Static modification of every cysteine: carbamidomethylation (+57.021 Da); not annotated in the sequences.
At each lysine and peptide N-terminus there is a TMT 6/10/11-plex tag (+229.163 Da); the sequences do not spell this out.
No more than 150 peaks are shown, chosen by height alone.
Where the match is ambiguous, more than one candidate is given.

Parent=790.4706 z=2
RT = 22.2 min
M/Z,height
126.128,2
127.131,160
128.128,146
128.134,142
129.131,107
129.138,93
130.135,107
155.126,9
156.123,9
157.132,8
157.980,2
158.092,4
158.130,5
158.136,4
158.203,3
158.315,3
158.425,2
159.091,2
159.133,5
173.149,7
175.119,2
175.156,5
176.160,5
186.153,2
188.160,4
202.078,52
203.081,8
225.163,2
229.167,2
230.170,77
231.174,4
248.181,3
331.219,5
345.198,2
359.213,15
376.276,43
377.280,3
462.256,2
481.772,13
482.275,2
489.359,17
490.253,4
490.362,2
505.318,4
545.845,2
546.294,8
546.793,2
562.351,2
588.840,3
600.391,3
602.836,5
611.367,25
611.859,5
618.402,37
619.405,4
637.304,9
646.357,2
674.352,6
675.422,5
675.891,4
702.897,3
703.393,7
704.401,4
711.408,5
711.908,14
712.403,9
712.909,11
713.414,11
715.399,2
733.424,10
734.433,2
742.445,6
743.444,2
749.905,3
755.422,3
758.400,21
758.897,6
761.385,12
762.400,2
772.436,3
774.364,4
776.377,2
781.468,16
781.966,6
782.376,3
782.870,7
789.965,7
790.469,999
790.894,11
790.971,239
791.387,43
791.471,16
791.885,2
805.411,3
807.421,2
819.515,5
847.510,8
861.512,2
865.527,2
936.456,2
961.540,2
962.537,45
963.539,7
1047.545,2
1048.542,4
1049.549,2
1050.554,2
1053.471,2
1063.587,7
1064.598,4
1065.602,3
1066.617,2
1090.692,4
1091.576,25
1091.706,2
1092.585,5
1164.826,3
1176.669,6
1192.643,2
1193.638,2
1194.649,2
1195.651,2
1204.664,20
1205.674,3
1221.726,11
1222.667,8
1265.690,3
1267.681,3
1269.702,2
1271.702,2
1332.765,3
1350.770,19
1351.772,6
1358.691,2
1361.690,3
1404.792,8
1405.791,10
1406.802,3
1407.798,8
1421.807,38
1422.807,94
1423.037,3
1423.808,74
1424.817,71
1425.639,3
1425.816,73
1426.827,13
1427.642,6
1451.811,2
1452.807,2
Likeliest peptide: EMKDEIK - 98%
Modified residues: only the fixed ones | Matched intensity: 73% | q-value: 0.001 | Measured neutral mass: 1578.927 Da | Residues whose order the peaks leave open: none
Fragment annotation: {"126.128": "reporter ion", "127.131": "reporter ion", "128.128": "reporter ion", "128.134": "reporter ion", "129.131": "reporter ion", "129.138": "reporter ion", "130.135": "reporter ion", "230.170": "cleaved tag", "231.174": "cleaved tag+i", "331.219": "a(1)", "359.213": "b(1)", "376.276": "y(1)", "377.280": "y(1)+i", "462.256": "a(2)", "481.772": "b(4)^2", "482.275": "b(4)^2+i", "489.359": "y(2)", "490.253": "b(2)", "490.362": "y(2)+i", "545.845": "y(5)^2", "546.294": "b(5)^2", "546.793": "b(5)^2+i", "600.391": "y(3)-18", "602.836": "b(6)^2", "611.367": "y(6)^2", "618.402": "y(3)", "619.405": "y(3)+i", "733.424": "y(4)", "734.433": "y(4)+i", "781.468": "precursor-18^2", "781.966": "precursor-18^2+i", "790.469": "precursor^2", "790.971": "precursor^2+i", "791.471": "precursor^2+2i", "819.515": "a(3)", "847.510": "b(3)", "962.537": "b(4)", "963.539": "b(4)+i", "1063.587": "a(5)", "1064.598": "a(5)+i", "1065.602": "a(5)+2i", "1090.692": "y(5)", "1091.576": "b(5)", "1092.585": "b(5)+i", "1176.669": "a(6)", "1204.664": "b(6)", "1205.674": "b(6)+i", "1221.726": "y(6)"}

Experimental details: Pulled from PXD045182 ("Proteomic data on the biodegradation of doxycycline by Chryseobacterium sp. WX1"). The sample was taken from Chryseobacterium sp. P567. The sample: strain: WX1; material: cells; time: 24 h; medium: doxycycline degradation medium. For digestion, trypsin was used. Acquisition: HCD on Orbitrap Exploris 480.